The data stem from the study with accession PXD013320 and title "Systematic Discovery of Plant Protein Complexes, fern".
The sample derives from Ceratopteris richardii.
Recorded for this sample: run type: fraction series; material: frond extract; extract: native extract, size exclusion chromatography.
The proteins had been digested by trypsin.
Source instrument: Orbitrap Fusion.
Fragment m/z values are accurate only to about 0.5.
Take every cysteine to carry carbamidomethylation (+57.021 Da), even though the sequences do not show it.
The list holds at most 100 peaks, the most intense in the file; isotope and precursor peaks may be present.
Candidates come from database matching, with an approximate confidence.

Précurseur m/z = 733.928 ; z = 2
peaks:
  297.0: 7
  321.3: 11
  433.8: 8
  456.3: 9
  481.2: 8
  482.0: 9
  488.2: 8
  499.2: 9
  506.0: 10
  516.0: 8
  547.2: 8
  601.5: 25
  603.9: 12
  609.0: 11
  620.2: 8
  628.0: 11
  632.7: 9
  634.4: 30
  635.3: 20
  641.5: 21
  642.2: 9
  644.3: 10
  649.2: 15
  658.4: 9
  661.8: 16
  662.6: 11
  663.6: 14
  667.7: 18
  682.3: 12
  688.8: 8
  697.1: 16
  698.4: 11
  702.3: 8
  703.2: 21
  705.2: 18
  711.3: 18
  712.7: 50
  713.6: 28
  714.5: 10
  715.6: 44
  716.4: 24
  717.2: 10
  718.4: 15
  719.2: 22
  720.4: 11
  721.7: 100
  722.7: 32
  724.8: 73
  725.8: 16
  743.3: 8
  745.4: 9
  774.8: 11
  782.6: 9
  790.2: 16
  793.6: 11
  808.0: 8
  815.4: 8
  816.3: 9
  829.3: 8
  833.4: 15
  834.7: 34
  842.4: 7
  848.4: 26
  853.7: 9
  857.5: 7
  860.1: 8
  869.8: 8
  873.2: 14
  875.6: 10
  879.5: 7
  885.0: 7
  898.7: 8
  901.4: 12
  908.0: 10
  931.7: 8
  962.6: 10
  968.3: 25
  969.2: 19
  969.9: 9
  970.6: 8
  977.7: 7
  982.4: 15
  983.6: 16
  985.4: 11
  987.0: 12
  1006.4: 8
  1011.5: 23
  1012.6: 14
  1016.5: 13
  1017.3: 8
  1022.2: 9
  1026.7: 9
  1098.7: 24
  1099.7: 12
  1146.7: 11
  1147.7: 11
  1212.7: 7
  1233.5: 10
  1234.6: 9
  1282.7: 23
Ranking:
1. AIALSYLTSILSSK, confident, 99%
Modified residues: none
Bond coverage: 8 of 13
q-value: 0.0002
Measured neutral mass: 1465.841 Da
Assigned peaks: 724.8 (prec-H2O++) | 634.4 (y6) | 848.4 (y8) | 1098.7 (y10) | 1011.5 (y9) | 1282.7 (y12) | 833.4 (b8) | 1012.6 (y9 iso1) | 1099.7 (y10 iso1) | 1146.7 (b11) | 698.4 (y13++) | 321.3 (y3) | 456.3 (b5) | 547.2 (y5) | 815.4 (b8-H2O)